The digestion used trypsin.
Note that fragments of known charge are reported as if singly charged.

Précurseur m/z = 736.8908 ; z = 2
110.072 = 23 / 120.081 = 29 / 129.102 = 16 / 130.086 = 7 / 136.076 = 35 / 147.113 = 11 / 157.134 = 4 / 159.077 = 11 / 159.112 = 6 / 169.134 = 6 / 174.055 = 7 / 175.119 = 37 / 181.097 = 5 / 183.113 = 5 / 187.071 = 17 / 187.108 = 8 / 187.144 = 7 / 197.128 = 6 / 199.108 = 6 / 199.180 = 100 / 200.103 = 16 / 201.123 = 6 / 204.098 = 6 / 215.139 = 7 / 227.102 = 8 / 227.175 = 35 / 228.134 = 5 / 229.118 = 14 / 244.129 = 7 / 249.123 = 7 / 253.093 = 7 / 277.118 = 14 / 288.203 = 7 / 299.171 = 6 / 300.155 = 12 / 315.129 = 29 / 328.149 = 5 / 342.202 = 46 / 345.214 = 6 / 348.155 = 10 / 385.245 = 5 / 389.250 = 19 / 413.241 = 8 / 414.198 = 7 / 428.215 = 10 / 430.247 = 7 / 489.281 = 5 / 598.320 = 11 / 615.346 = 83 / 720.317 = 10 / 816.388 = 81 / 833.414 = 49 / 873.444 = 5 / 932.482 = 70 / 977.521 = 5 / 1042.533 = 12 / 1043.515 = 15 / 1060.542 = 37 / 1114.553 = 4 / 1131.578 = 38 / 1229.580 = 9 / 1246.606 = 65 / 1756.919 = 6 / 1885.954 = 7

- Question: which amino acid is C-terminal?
  Arginine [R].

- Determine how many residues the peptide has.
  It has 12 residues.

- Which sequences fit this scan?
  1) LLDAQVW(diox)PETLR [90%]

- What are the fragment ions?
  {"159.077": "internal DA-CO", "175.119": "y1+", "187.071": "internal DA", "187.144": "internal TL-CO", "197.128": "internal TL-H2O", "199.108": "internal PE-CO", "199.180": "a2+", "200.103": "internal AQ", "201.123": "internal LD-CO", "215.139": "internal TL", "227.102": "internal PE", "227.175": "b2+", "228.134": "internal QV", "229.118": "internal LD", "288.203": "y2+", "299.171": "internal AQV", "300.155": "internal LDA", "315.129": "internal DAQ", "328.149": "internal PET", "342.202": "b3+", "385.245": "a4+", "389.250": "y3+", "413.241": "b4+", "414.198": "internal DAQV", "428.215": "internal LDAQ", "598.320": "y5-NH3+", "615.346": "y5+", "816.388": "y6-NH3+", "833.414": "y6+", "932.482": "y7+", "1042.533": "y8-H2O+", "1043.515": "y8-NH3+", "1060.542": "y8+", "1114.553": "y9-NH3+", "1131.578": "y9+", "1229.580": "y10-NH3+", "1246.606": "y10+"}

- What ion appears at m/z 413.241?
  m/z 413.241 is b4+: the first 4 residues (LLDA), charge 1+.

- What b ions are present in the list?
  b2, b3 and b4.